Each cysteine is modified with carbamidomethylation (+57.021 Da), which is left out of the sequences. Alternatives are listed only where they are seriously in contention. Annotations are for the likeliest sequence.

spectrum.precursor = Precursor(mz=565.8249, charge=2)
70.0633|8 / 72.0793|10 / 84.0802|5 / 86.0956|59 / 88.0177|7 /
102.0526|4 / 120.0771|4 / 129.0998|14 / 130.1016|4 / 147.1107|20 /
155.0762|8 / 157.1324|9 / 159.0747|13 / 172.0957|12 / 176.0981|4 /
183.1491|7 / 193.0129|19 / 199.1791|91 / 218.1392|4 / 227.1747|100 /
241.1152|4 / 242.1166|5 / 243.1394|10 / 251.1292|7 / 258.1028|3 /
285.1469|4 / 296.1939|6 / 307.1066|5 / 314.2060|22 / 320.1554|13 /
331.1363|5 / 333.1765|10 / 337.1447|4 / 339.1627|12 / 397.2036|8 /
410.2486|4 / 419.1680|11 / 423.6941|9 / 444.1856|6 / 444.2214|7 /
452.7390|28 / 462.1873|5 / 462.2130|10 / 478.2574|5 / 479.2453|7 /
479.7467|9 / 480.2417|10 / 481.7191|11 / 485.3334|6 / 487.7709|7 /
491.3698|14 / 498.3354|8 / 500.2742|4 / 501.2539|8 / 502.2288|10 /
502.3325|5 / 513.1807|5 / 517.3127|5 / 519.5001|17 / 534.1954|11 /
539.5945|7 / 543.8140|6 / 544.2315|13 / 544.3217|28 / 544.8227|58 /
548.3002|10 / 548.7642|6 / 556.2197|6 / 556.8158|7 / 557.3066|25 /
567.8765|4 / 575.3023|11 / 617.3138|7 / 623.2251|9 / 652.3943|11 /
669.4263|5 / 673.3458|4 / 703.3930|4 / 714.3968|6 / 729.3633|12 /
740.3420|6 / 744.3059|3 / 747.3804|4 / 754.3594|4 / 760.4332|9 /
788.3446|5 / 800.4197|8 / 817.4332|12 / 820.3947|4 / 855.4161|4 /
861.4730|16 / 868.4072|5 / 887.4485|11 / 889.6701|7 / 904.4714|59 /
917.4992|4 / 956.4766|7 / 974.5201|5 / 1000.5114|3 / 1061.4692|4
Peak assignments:
ion	m/z
y1 +K	147.1107
y3 +GE	333.1765
y4 +E	462.2130
y5 +L	575.3023
y7 +AK[+43.0058]	817.4332
y8 +S	904.4714
y8^2+	452.7390
b2 +LL	227.1747
b3 +S	314.2060
b6 +AK[+43.0058]L	669.4263
y7-NH3	800.4197
y8-NH3	887.4485
y8-NH3^2+	444.2214
y9-H2O^2+	500.2742
b3-H2O	296.1939
b6-NH3	652.3943
a2	199.1791
precursor-H2O^2+	556.8158
precursor-NH3^2+	557.3066
int(SA)	159.0747
imm. K-NH3	84.0802
imm. L/I	86.0956
Possible sequences: {"LLSAK[+43.0058]LEGEK": 0.70}

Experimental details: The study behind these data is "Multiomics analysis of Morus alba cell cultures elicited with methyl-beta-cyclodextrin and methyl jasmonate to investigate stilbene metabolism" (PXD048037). The sample derives from Morus alba. The sample: material: suspension culture cells; extract: total protein, phenol extraction, tryptic digest. Enzymatic digestion was performed using trypsin. Peptides were fragmented with CID and the spectra were recorded on 6550 iFunnel Q-TOF LC/MS.